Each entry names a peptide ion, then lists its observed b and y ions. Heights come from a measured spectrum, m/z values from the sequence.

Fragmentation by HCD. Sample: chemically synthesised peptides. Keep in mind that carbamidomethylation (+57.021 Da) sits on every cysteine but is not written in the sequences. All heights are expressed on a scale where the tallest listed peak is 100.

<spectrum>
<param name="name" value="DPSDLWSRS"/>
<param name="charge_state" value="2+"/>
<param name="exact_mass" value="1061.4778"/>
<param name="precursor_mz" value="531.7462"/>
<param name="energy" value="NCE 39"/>
<mz_array>106.0499 213.0870 262.1510 268.1348 300.1190 349.1830 415.1460 474.2327 528.2300 535.2623 648.3464 763.3734 850.4053 947.4581</mz_array>
<intensity_array>5 31 15 1 32 49 22 9 5 100 82 62 88 3</intensity_array>
<ion>"y1" "b2" "y2" "y4^2" "b3" "y3" "b4" "y8^2" "b5" "y4" "y5" "y6" "y7" "y8"</ion>
</spectrum>

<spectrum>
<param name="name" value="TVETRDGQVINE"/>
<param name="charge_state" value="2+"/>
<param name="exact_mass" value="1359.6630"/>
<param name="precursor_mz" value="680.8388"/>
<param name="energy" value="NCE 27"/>
<mz_array>148.0604 201.1234 262.1034 330.1660 375.1874 431.2137 444.2145 474.2558 493.7487 550.2908 580.7808 587.3148 607.3122 702.3417 759.3632 887.4218 930.4639 986.4902 1031.5116 1099.5742 1160.5542 1213.6172</mz_array>
<intensity_array>15 30 89 7 20 1 19 4 30 7 2 7 6 4 5 41 3 96 10 100 31 4</intensity_array>
<ion>"y1" "b2" "y2" "b3" "y3" "b4" "b8^2" "y4" "b9^2" "b10^2" "y10^2" "b5" "b11^2" "b6" "b7" "b8" "y8" "b9" "y9" "b10" "y10" "b11"</ion>
</spectrum>

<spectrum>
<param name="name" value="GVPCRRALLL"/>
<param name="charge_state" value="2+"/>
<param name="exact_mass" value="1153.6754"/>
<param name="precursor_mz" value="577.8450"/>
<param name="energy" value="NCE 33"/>
<mz_array>132.1019 157.0972 245.1860 363.6950 455.7556 499.8000 512.2977 585.4083 998.5928</mz_array>
<intensity_array>38 43 33 29 33 100 48 19 14</intensity_array>
<ion>"y1" "b2" "y2" "b6^2" "b8^2" "y8^2" "b9^2" "y5" "y8"</ion>
</spectrum>

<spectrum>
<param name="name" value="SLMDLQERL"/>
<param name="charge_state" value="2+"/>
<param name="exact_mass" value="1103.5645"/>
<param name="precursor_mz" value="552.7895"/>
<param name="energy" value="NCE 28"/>
<mz_array>132.1019 201.1234 288.2030 332.1638 417.2456 447.1908 452.7315 487.2422 509.2735 545.3042 560.2748 658.3882 773.4152 904.4557 973.4772</mz_array>
<intensity_array>2 48 5 5 10 7 30 5 4 24 2 26 62 100 2</intensity_array>
<ion>"y1" "b2" "y2" "b3" "y3" "b4" "y7^2" "b8^2" "y8^2" "y4" "b5" "y5" "y6" "y7" "b8"</ion>
</spectrum>